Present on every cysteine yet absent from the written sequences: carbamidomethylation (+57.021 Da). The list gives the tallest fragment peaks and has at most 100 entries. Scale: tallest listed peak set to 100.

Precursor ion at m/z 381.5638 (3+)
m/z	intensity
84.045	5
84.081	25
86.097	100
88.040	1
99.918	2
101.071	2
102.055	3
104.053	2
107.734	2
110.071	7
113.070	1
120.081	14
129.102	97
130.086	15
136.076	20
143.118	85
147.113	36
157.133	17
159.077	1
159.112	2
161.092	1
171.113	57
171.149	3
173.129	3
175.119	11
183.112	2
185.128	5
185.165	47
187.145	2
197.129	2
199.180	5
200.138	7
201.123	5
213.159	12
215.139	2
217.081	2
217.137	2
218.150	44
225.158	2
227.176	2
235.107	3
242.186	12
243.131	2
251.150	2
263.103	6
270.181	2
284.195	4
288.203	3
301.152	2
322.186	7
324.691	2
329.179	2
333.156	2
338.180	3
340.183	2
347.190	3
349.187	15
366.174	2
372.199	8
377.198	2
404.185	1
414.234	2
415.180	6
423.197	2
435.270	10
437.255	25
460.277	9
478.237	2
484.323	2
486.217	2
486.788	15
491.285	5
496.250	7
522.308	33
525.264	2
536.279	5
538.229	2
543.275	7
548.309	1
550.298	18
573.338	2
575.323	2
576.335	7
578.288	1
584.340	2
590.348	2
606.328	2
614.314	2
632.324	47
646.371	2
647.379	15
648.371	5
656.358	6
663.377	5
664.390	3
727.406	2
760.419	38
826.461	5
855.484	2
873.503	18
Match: VAVLKGDLEAK
Assignment confidence: 99%
Runners-up: none close
Theoretical neutral mass: 1141.6707 Da; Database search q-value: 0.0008; Precursor neutral mass: 1141.670 Da; Residues the ladder does not order: G6-D7
Peak assignments: {"84.045": "imm. E-H2O", "84.081": "imm. K-NH3", "86.097": "imm. L/I", "88.040": "imm. D", "102.055": "imm. E", "129.102": "y(1)-H2O", "130.086": "y(1)-NH3", "143.118": "a(2)", "147.113": "y(1)", "171.113": "b(2)", "185.165": "VL-CO internal", "200.138": "y(2)-H2O", "201.123": "y(2)-NH3", "213.159": "VL internal", "215.139": "LE-CO internal", "218.150": "y(2)", "242.186": "a(3)", "243.131": "LE internal", "270.181": "b(3)", "284.195": "AVL internal", "301.152": "KGD internal", "329.179": "y(3)-H2O", "347.190": "y(3)", "372.199": "y(7)-NH3^2", "414.234": "LKGD internal", "415.180": "GDLE internal", "437.255": "y(8)^2", "460.277": "y(4)", "486.788": "y(9)^2", "522.308": "y(10)^2", "614.314": "y(6)-H2O", "632.324": "y(6)", "760.419": "y(7)", "873.503": "y(8)"}

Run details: Digested with trypsin.